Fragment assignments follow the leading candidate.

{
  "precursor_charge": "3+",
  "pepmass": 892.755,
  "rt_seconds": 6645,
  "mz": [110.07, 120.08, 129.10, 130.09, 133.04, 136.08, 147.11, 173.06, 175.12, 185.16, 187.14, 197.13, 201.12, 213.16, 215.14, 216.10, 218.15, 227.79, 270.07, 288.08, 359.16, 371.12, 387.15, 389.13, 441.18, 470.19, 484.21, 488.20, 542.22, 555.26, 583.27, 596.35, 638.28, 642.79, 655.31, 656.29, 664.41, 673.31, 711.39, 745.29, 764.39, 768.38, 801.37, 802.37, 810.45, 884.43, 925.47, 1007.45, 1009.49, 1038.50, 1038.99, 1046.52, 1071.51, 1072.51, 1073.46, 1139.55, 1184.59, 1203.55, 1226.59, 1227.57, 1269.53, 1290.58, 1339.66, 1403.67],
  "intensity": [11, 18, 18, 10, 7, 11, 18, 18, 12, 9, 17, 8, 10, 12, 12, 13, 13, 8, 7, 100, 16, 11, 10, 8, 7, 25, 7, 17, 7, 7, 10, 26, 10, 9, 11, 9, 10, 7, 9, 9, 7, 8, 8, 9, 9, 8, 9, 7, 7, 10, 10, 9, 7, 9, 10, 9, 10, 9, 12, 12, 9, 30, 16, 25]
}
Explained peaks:
110.07	imm(H)
129.10	y1-H2O
130.09	y1-NH3
147.11	y1
173.06	b2
187.14	TI-CO internal
197.13	TI-H2O internal
201.12	y2-NH3
215.14	TI internal
216.10	TN internal
218.15	y2
270.07	b3-H2O
288.08	b3
359.16	a4
387.15	b4
470.19	b5-H2O
488.20	b5
583.27	b6-H2O
596.35	y5
711.39	y6
810.45	y7
925.47	y8
1038.50	y19(2+)
1072.51	y9
1139.55	y10-CH4SO
1203.55	y10
1226.59	y11-CH4SO
1290.58	y11
1339.66	y12-CH4SO
1403.67	y12
Top candidate: DGDVTITNDGATILSMM[Oxidation]DVDHQIAK
Probability: 95%
Modified residues: oxidation on M17
Intensity explained: 62%
Bond coverage: 15 of 24
From protein: T-complex protein 1 subunit epsilon (Cct5, P80316)
Location: 65-89
Measured neutral mass: 2675.243 Da
Order taken from the database: D1-G2, T7-I13, H21-I23

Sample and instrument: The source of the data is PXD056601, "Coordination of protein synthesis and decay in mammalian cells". Sample origin: Mus musculus. Proteins were subjected to digestion with trypsin. Acquired on Orbitrap Exploris 480 with HCD.